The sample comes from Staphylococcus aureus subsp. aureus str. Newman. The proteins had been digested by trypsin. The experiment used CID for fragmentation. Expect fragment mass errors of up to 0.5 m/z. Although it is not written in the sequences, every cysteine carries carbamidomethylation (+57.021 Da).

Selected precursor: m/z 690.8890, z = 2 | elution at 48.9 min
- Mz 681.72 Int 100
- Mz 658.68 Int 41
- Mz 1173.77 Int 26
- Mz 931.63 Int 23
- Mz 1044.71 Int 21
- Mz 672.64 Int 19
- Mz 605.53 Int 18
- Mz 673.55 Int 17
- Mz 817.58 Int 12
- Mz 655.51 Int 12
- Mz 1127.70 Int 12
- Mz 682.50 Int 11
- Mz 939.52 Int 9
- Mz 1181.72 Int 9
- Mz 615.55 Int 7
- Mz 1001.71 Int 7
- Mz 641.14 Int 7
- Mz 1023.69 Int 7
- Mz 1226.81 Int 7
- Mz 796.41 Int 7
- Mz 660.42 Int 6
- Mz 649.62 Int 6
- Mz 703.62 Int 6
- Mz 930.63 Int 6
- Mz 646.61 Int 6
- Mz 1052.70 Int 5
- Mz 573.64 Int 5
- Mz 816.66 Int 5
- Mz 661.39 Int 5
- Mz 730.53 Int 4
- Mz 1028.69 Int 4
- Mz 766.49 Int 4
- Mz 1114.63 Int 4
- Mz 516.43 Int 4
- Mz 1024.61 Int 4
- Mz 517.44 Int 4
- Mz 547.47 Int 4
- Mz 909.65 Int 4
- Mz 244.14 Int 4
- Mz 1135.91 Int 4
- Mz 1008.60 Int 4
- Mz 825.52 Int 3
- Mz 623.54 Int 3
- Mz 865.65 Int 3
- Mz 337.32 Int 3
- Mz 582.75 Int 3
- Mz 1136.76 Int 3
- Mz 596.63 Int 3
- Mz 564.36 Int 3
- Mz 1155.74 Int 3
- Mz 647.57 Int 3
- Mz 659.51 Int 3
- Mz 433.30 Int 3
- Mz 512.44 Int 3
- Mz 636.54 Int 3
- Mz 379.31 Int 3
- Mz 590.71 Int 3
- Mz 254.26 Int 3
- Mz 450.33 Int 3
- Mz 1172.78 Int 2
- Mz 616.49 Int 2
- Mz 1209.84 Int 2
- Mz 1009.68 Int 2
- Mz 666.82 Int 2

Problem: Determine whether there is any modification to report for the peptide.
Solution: Yes, the peptide is modified: a heavy SILAC label on K2 and a heavy SILAC label on K12.

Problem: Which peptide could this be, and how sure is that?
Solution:
- AK[+8.0142]ELNSDVYVVK[+8.0142] [secure]

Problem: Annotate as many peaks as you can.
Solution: 254.26 y2 | 337.32 b3 | 450.33 b4 | 516.43 y4 | 547.47 b5-NH3 | 564.36 b5 | 615.55 y5 | 616.49 y5 isotope | 655.51 y11++ | 681.72 precursor-H2O++ | 730.53 y6 | 766.49 b7 | 817.58 y7 | 865.65 b8 | 931.63 y8 | 1028.69 b9 | 1044.71 y9 | 1127.70 b10 | 1155.74 y10-H2O | 1173.77 y10 | 1226.81 b11

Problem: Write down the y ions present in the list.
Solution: y2, y4, y5, y6, y7, y8, y9, y10 and y11.

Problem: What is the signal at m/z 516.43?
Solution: The peak at m/z 516.43 is y4: the last 4 residues (YVVK), charge 1+.